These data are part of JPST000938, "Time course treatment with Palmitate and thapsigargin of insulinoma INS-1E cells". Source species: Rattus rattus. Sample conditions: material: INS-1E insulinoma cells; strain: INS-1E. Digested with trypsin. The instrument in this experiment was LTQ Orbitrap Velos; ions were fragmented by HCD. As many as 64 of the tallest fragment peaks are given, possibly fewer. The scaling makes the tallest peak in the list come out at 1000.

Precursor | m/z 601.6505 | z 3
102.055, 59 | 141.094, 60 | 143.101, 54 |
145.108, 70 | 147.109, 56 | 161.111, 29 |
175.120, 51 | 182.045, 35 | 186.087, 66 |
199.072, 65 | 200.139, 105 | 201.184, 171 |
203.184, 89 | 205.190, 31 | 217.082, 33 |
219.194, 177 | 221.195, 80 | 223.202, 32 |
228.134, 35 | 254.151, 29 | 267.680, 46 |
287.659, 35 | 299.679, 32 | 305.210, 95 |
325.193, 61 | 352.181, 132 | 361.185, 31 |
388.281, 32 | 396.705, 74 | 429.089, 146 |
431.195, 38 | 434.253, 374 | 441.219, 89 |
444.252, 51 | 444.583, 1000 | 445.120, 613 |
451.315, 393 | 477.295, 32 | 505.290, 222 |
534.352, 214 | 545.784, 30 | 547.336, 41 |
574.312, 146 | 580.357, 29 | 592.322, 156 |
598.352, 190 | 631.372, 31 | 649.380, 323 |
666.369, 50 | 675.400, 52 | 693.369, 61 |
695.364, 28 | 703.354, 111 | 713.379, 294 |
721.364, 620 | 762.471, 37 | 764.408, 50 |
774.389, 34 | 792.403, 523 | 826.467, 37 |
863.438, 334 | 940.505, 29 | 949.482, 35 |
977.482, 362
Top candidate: (itraq8)-EASEAANIDM(ox)K(itraq8) (confident)
Molecular formula: C61[13C]14H127N19[15N]2O27S
Calculated monoisotopic mass: 1801.9341 Da
Bond coverage: 10 of 10
Protein match: Protein prune homolog 2 (Prune2, A0A8I5YBN8)
Location: 292-302
Stretches of unproven order: none
Ions assigned: 721.364: b4, 792.403: b5, 451.315: y1, 434.253: b1, 977.482: b7, 863.438: b6, 649.380: y3-CH4SO, 713.379: y3, 505.290: b2, 534.352: y2-CH4SO, 598.352: y2, 592.322: b3, 574.312: b3-H2O, 703.354: b4-H2O, 200.139: internal-NI-CO, 305.210: tag ion, 186.087: internal-AN, 199.072: internal-SE-H2O, 693.369: a4, 102.055: imm E, 764.408: a5, 267.680: y2-CH4SO^2, 762.471: y4-CH4SO, 826.467: y4, 949.482: a7, 228.134: internal-NI, 774.389: b5-H2O, 217.082: internal-SE, 299.679: y2^2, 477.295: a2, 940.505: y5, 695.364: y3-H2O